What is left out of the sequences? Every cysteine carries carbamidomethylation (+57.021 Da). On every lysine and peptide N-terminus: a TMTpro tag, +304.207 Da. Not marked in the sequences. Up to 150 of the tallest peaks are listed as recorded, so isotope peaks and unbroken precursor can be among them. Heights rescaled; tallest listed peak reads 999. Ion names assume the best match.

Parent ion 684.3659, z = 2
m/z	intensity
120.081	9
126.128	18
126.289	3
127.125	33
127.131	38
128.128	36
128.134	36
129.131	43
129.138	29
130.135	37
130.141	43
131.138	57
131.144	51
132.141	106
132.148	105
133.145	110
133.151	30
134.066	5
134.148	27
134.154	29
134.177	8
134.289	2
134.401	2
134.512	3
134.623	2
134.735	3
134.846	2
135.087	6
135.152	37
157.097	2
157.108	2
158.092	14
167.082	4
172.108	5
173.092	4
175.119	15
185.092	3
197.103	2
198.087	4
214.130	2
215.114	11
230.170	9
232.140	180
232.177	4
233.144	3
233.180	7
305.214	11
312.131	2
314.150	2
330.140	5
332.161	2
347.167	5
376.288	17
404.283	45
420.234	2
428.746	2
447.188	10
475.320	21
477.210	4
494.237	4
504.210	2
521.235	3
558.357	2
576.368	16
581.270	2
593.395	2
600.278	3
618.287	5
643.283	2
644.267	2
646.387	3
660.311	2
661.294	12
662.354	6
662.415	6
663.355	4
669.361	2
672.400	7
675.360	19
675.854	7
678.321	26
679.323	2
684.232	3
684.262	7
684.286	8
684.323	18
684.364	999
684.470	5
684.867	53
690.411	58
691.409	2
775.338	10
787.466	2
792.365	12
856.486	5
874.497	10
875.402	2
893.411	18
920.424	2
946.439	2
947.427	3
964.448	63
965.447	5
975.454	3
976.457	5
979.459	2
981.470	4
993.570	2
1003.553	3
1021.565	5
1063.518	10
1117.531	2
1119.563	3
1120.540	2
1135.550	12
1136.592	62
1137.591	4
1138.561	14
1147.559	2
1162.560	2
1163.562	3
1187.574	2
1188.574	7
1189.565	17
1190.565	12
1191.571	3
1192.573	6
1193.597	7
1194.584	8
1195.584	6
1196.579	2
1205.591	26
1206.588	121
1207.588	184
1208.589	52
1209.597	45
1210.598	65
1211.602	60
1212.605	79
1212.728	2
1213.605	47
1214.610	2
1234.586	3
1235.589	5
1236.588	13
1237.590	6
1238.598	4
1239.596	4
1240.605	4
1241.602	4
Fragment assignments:
175.12,y1 +R
232.14,y2 +G
347.17,y3 +D
494.24,y4 +F
581.27,y5 +S
678.32,y6 +P
792.37,y7 +N
893.41,y8 +T
964.45,y9 +A
404.28,b1 +V
475.32,b2 +A
576.37,b3 +T
690.41,b4 +N
787.47,b5 +P
874.50,b6 +S
1021.57,b7 +F
1136.59,b8 +D
157.11,y1-H2O
158.09,y1-NH3
214.13,y2-H2O
215.11,y2-NH3
330.14,y3-NH3
477.21,y4-NH3
660.31,y6-H2O
661.29,y6-NH3
775.34,y7-NH3
875.40,y8-H2O
946.44,y9-H2O
947.43,y9-NH3
558.36,b3-H2O
672.40,b4-H2O
856.49,b6-H2O
1003.55,b7-H2O
1119.56,b8-NH3
376.29,a1
662.42,a4
993.57,a7
675.36,prec-H2O^2
675.85,prec-NH3^2
684.36,prec^2
157.10,int PS-CO
167.08,int PS-H2O
173.09,int AT
185.09,int PS
314.15,int PSF-H2O
332.16,int PSF
447.19,int PSFD
504.21,int PSFDG
120.08,immonium F
305.21,tag ion
126.13,reporter ion
127.13,reporter ion
127.13,reporter ion
128.13,reporter ion
128.13,reporter ion
129.13,reporter ion
129.14,reporter ion
130.14,reporter ion
130.14,reporter ion
131.14,reporter ion
131.14,reporter ion
132.14,reporter ion
132.15,reporter ion
133.15,reporter ion
133.15,reporter ion
134.15,reporter ion
134.15,reporter ion
135.15,reporter ion
233.14,y2 isotope
679.32,y6 isotope
684.87,prec^2 isotope
691.41,b4 isotope
965.45,y9 isotope
1137.59,b8 isotope
Candidate: VATNPSFDGR, high, 99%
Modified residues: only the fixed ones
Formula: C53[13C]7H95N15[15N]2O19
Precursor error: +0.5 ppm
Bond coverage: 9 of 9
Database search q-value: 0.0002
Taxon: Mus musculus

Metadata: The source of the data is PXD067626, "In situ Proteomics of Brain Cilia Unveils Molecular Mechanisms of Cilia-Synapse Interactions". Organism: Mus musculus. Conditions of this sample: extract: streptavidin-enriched biotinylated proteins; fraction: fraction 5. Proteolysis: trypsin. Fragmentation type: HCD.